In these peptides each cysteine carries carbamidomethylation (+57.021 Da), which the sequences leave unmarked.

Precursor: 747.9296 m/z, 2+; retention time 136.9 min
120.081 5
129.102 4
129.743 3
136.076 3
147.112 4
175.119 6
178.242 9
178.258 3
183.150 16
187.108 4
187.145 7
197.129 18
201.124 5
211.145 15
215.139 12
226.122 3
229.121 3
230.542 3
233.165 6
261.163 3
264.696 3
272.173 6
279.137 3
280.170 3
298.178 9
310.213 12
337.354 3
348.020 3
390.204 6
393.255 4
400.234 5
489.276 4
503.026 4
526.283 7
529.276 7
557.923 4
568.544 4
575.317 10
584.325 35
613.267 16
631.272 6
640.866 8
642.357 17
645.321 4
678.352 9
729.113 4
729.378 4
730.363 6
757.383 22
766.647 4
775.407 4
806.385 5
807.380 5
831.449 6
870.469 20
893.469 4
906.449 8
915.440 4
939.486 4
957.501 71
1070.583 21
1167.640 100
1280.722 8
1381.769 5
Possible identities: {"ITLPLSLDLEQPR": 0.99}
Formula: C67H115N17O21 | Calculated mass: 1493.8453 Da | Mass error: -0.5 ppm | Intensity explained: 70% | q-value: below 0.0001 | From protein: dTDP-D-glucose 4,6-dehydratase (rml-4, Q17556) | Protein's organism: Caenorhabditis elegans | Neutral mass: 1493.845 Da | Residues the ladder does not order: none
Fragment annotation: {"y1": 175.12, "internal-LP-CO": 183.15, "a2": 187.15, "b2-H2O": 197.13, "internal-LS": 201.12, "internal-LP": 211.15, "b2": 215.14, "internal-LD": 229.12, "y2": 272.17, "internal-PLS": 298.18, "b3-H2O": 310.21, "y3": 400.23, "y4": 529.28, "y10-H2O++": 575.32, "y10++": 584.33, "y11++": 640.87, "y5": 642.36, "y6": 757.38, "y7": 870.47, "y8-H2O": 939.49, "y8": 957.50, "y9": 1070.58, "y10": 1167.64, "y11": 1280.72, "y12": 1381.77}

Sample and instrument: Sample: Caenorhabditis elegans. The sample: material: whole body; genotype: wild type; treatment: Escherichia coli OP50 (control); time: 12 h post L4 (young adult); medium: peptone-free medium plates. Digestion of the proteins employed trypsin. Instrument and fragmentation method: Orbitrap Fusion Lumos, HCD.